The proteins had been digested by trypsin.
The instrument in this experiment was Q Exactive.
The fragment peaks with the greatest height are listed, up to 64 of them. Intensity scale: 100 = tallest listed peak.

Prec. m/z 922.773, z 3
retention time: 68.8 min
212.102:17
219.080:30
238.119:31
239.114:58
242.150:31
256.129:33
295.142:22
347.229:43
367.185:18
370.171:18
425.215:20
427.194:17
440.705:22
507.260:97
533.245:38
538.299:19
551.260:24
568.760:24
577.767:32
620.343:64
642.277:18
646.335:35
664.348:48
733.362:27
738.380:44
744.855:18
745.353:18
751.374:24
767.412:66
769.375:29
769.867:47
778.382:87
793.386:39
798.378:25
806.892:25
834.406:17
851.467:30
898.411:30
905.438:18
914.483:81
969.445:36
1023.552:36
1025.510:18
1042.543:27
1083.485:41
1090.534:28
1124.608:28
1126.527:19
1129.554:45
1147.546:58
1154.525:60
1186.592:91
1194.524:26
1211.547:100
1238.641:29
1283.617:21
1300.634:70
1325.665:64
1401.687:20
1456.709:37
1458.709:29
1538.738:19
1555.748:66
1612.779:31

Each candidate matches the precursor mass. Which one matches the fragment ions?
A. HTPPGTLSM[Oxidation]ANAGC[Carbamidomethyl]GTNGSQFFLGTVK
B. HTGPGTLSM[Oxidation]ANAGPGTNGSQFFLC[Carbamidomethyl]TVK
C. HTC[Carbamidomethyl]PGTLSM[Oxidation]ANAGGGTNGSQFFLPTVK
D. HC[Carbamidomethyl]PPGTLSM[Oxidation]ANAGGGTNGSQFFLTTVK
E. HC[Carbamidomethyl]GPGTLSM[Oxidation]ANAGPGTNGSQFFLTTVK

B fits best.

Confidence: 99%
Peaks accounted for:
  347.229 y3
  507.260 y4
  620.343 y5
  767.412 y6
  914.483 y7
  1042.543 y8
  1186.592 y10
  1300.634 y11
  1401.687 y12
  1458.709 y13
  1555.748 y14
  778.382 y14++
  1612.779 y15
  806.892 y15++
  239.114 b2
  551.260 b6
  664.348 b7
  751.374 b8
  898.411 b9
  969.445 b10
  1083.485 b11
  1154.525 b12
  577.767 b12++
  1211.547 b13
  1025.510 y8-NH3
  1283.617 y11-NH3
  1538.738 y14-NH3
  769.375 y14-H2O++
  769.867 y14-NH3++
  798.378 y15-NH3++
  533.245 b6-H2O
  646.335 b7-H2O
  733.362 b8-H2O
  367.185 b8-H2O++
  834.406 b9-CH4SO
  440.705 b9-H2O++
  1090.534 b12-CH4SO
  568.760 b12-H2O++
  1147.546 b13-CH4SO
  1194.524 b13-NH3
  1126.527 a12
  212.102 internal GPG
  219.080 internal M[Oxidation]A
  238.119 internal TGP-H2O
  256.129 internal TGP
  295.142 internal FF
  370.171 internal PGTN
  427.194 internal PGTNG